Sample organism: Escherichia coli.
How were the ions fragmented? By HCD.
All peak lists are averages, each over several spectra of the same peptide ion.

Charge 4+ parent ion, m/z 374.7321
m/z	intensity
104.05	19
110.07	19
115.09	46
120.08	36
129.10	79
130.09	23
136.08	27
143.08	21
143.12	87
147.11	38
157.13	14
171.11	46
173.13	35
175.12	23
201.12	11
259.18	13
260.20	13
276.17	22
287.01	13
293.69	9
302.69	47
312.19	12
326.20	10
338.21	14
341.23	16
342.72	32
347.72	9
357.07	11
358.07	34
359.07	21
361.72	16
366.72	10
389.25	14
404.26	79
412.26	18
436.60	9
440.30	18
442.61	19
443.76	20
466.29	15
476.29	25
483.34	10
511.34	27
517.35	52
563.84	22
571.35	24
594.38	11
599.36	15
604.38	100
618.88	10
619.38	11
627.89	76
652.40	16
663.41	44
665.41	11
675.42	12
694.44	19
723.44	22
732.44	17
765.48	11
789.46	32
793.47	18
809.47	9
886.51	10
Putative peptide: VAALRVPGGASLTRK (confidence 0.99)
Modified residues: none; Elemental formula: C65H118N22O18; Intensity explained: 67%; Bonds covered: 13 of 14; Residues whose order the peaks leave open: T13-R14
Fragment ions: y1 at 147.11, y3 at 404.26, y4 at 517.35, y4++ at 259.18, y5 at 604.38, y5++ at 302.69, y6 at 675.42, y6++ at 338.21, y7 at 732.44, y7++ at 366.72, y8 at 789.46, y9 at 886.51, y9++ at 443.76, y11++ at 571.35, y12++ at 627.89, y13++ at 663.41, y13+++ at 442.61, y14+++ at 466.29, b2 at 171.11, b5 at 511.34, y1-H2O at 129.10, y1-NH3 at 130.09, y5-H2O++ at 293.69, y12-H2O++ at 618.88, y12-NH3++ at 619.38, a2 at 143.12, a5 at 483.34, int AA-CO at 115.09, int AA at 143.08, int SL-CO at 173.13, int SL at 201.12, int ALR at 341.23, int AALR at 412.26, int ALRV at 440.30